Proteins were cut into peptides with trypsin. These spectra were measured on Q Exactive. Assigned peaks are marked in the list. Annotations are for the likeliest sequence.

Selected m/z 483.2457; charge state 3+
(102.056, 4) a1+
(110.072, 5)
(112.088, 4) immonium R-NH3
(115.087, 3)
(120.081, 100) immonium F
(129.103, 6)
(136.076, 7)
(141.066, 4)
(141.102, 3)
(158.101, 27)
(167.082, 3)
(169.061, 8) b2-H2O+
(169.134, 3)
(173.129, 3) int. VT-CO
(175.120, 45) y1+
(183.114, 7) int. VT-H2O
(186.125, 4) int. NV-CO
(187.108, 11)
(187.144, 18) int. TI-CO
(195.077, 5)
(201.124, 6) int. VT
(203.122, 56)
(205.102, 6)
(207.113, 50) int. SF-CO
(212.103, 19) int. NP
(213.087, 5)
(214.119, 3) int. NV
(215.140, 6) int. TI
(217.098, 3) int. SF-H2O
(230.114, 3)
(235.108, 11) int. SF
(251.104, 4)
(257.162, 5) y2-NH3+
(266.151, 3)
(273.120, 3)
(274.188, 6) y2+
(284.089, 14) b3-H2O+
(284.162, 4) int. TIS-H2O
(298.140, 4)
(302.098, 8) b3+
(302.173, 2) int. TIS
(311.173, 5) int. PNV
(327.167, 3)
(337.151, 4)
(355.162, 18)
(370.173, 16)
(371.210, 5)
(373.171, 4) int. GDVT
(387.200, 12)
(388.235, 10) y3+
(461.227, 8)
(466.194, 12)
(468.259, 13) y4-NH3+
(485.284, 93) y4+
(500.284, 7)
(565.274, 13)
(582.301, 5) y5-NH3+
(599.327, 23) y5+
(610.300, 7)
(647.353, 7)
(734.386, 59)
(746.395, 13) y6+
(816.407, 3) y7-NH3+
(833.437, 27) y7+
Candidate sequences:
#1 EGDVTISFNPNVR [near certain]
Theoretical neutral mass: 1446.7103 Da
Precursor mass error: +3.4 ppm
Explained intensity: 62%
Bond coverage: 8 of 12
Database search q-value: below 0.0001
Residues the ladder does not order: E1-D3, V4-I6